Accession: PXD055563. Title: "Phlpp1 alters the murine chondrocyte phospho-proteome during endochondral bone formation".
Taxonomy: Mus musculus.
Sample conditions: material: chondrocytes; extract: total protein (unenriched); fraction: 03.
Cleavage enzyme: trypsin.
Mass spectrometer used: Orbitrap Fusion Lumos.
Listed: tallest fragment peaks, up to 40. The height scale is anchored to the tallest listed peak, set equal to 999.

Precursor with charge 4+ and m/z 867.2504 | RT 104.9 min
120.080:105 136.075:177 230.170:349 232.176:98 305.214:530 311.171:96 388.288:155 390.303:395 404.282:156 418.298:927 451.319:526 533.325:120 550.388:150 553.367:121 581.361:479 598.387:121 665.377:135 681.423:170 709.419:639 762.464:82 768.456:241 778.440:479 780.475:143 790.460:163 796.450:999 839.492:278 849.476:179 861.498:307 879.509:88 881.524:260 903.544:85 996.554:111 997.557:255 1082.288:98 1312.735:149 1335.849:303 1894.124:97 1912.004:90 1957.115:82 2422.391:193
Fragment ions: nothing assigned
Proposed peptide: no peptide assigned
Observed mass: 3464.972 Da